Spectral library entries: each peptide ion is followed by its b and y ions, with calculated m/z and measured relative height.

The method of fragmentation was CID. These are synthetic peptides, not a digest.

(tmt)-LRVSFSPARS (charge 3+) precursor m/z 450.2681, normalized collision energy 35
1. 919.556 1 [b6]
2. 850.442 8 [y8]
3. 832.524 1 [b5]
4. 751.373 10 [y7]
5. 664.341 18 [y6]
6. 622.377 3 [b9++]
7. 598.424 43 [b3]
8. 544.327 100 [b8++]
9. 517.273 51 [y5]
10. 508.808 12 [b7++]
11. 503.775 3 [y9++]
12. 499.355 8 [b2]
13. 460.282 57 [b6++]
14. 430.241 96 [y4]
15. 425.725 5 [y8++]
16. 416.766 9 [b5++]
17. 376.190 5 [y7++]
18. 343.254 21 [b1]
19. 333.188 8 [y3]
20. 299.716 4 [b3++]
21. 262.151 3 [y2]
22. 259.140 4 [y5++]
23. 250.181 29 [b2++]
24. 215.624 10 [y4++]
25. 131.579 1 [y2++]

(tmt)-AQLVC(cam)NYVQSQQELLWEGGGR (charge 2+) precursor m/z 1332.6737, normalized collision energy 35
1. 1890.958 35 [b14]
2. 1863.898 34 [y16]
3. 1777.874 36 [b13]
4. 1749.855 41 [y15]
5. 1648.831 18 [b12]
6. 1586.792 70 [y14]
7. 1520.773 24 [b11]
8. 1487.724 74 [y13]
9. 1392.714 20 [b10]
10. 1359.665 94 [y12]
11. 1305.682 65 [b9]
12. 1272.633 22 [y11]
13. 1182.574 3 [y20++]
14. 1177.624 99 [b8]
15. 1144.575 39 [y10]
16. 1118.544 1 [y19++]
17. 1078.555 100 [b7]
18. 1062.002 5 [y18++]
19. 1016.516 34 [y9]
20. 932.453 1 [y16++]
21. 915.492 70 [b6]
22. 887.473 65 [y8]
23. 801.449 30 [b5]
24. 774.389 51 [y7]
25. 744.365 1 [y13++]
26. 661.305 62 [y6]
27. 641.418 74 [b4]
28. 542.350 67 [b3]
29. 475.226 17 [y5]
30. 429.266 41 [b2]

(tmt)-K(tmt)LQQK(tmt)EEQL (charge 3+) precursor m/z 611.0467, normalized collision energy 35
1. 1244.705 20 [y8]
2. 1131.621 15 [y7]
3. 1003.562 15 [y6]
4. 956.629 5 [b4]
5. 875.504 30 [y5]
6. 828.571 100 [b3]
7. 786.490 85 [b7++]
8. 721.969 45 [b6++]
9. 700.512 15 [b2]
10. 657.447 20 [b5++]
11. 587.428 25 [b1]
12. 566.314 5 [y7++]
13. 478.818 40 [b4++]
14. 414.789 80 [b3++]
15. 350.760 40 [b2++]
16. 294.218 15 [b1++]

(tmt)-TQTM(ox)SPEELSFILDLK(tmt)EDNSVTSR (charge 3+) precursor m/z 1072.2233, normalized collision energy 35
1. 1953.049 2 [y15]
2. 1950.993 1 [b15]
3. 1866.017 1 [y14]
4. 1837.909 25 [b14]
5. 1722.882 4 [b13]
6. 1718.949 5 [y13]
7. 1609.798 3 [b12]
8. 1605.865 14 [y12]
9. 1520.776 18 [b23++]
10. 1496.714 25 [b11]
11. 1492.781 23 [y11]
12. 1477.259 4 [b22++]
13. 1442.726 7 [y23++]
14. 1426.736 12 [b21++]
15. 1378.697 14 [y22++]
16. 1377.754 20 [y10]
17. 1377.201 2 [b20++]
18. 1349.646 6 [b10]
19. 1333.685 8 [b19++]
20. 1328.173 6 [y21++]
21. 1276.664 97 [b18++]
22. 1264.669 14 [y9]
23. 1262.614 6 [b9]
24. 1254.655 11 [y20++]
25. 1219.151 10 [b17++]
26. 1211.139 38 [y19++]
27. 1162.613 3 [y18++]
28. 1154.629 10 [b16++]
29. 1149.530 10 [b8]
30. 1098.091 7 [y17++]
31. 1033.570 25 [y16++]
32. 1020.487 17 [b7]
33. 977.028 16 [y15++]
34. 933.512 6 [y14++]
35. 907.412 18 [y8]
36. 891.444 4 [b6]
37. 859.978 11 [y13++]
38. 803.436 11 [y12++]
39. 794.392 17 [b5]
40. 778.369 16 [y7]
41. 746.894 13 [y11++]
42. 707.360 13 [b4]
43. 689.380 100 [y10++]
44. 663.342 72 [y6]
45. 632.838 3 [y9++]
46. 560.324 11 [b3]
47. 549.299 5 [y5]
48. 462.267 3 [y4]
49. 459.276 6 [b2]
50. 363.199 3 [y3]
51. 331.218 3 [b1]

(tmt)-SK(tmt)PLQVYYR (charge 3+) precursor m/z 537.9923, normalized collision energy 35
1. 938.509 12 [y7]
2. 841.457 1 [y6]
3. 771.513 2 [b3]
4. 728.373 100 [y5]
5. 719.429 24 [b8++]
6. 674.460 2 [b2]
7. 648.387 12 [y8++]
8. 637.897 35 [b7++]
9. 600.314 4 [y4]
10. 556.366 49 [b6++]
11. 506.831 29 [b5++]
12. 501.246 5 [y3]
13. 442.802 12 [b4++]
14. 386.260 1 [b3++]
15. 338.182 21 [y2]
16. 337.734 1 [b2++]
17. 317.202 4 [b1]
18. 175.119 7 [y1]

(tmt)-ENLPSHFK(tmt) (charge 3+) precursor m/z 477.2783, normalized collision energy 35
1. 907.484 2 [b6]
2. 844.488 3 [y5]
3. 770.425 38 [b5]
4. 747.435 9 [y4]
5. 683.393 2 [b4]
6. 660.403 9 [y3]
7. 586.340 47 [b3]
8. 536.311 2 [y7++]
9. 527.780 15 [b7++]
10. 523.344 100 [y2]
11. 454.245 38 [b6++]
12. 422.748 23 [y5++]
13. 376.276 48 [y1]
14. 374.221 2 [y4++]
15. 359.213 5 [b1]
16. 330.705 44 [y3++]

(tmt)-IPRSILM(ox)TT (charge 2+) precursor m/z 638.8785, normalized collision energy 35
1. 934.503 100 [y8]
2. 579.349 60 [b8++]
3. 528.826 40 [b7++]
4. 343.254 60 [b1]

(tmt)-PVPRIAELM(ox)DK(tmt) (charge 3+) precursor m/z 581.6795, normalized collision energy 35
1. 684.381 100 [b10++]
2. 496.808 67 [b7++]
3. 491.303 33 [y2]
4. 376.276 100 [y1]

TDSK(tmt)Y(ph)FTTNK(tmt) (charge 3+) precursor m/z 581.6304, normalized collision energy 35
1. 1152.518 2 [b7]
2. 1082.512 1 [y6]
3. 1051.470 7 [b6]
4. 904.401 12 [b5]
5. 839.482 16 [y5]
6. 821.418 3 [y9++]
7. 763.905 10 [y8++]
8. 720.389 10 [y7++]
9. 692.414 93 [y4]
10. 684.308 16 [b9++]
11. 661.372 9 [b4]
12. 627.286 24 [b8++]
13. 591.366 100 [y3]
14. 541.760 13 [y6++]
15. 526.239 94 [b6++]
16. 490.319 78 [y2]
17. 452.704 36 [b5++]
18. 420.245 9 [y5++]
19. 376.276 50 [y1]
20. 346.711 4 [y4++]
21. 331.190 3 [b4++]
22. 304.114 2 [b3]
23. 296.187 4 [y3++]
24. 217.082 4 [b2]

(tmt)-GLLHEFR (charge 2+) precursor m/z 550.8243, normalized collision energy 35
1. 926.530 13 [b6]
2. 814.457 3 [y6]
3. 779.461 100 [b5]
4. 701.373 5 [y5]
5. 650.419 21 [b4]
6. 588.289 5 [y4]
7. 513.360 19 [b3]
8. 463.768 9 [b6++]
9. 451.230 2 [y3]
10. 400.276 9 [b2]
11. 390.234 22 [b5++]
12. 325.713 9 [b4++]
13. 322.187 93 [y2]
14. 287.192 5 [b1]
15. 175.119 6 [y1]

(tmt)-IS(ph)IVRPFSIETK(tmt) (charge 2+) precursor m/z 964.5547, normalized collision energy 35
1. 1585.855 4 [y11]
2. 1552.834 4 [b11]
3. 1451.786 15 [b10]
4. 1418.857 20 [y10]
5. 1322.744 4 [b9]
6. 1305.773 17 [y9]
7. 1209.659 2 [b8]
8. 1206.704 25 [y8]
9. 1122.627 5 [b7]
10. 1050.603 100 [y7]
11. 975.559 1 [b6]
12. 953.551 2 [y6]
13. 878.506 64 [b5]
14. 806.482 22 [y5]
15. 793.431 13 [y11++]
16. 776.921 71 [b11++]
17. 726.397 5 [b10++]
18. 722.405 18 [b4]
19. 719.450 21 [y4]
20. 709.932 15 [y10++]
21. 653.390 3 [y9++]
22. 623.337 5 [b3]
23. 606.366 15 [y3]
24. 605.333 1 [b8++]
25. 603.856 5 [y8++]
26. 561.817 2 [b7++]
27. 525.805 19 [y7++]
28. 510.253 5 [b2]
29. 488.283 1 [b6++]
30. 477.323 43 [y2]
31. 376.276 30 [y1]
32. 343.254 18 [b1]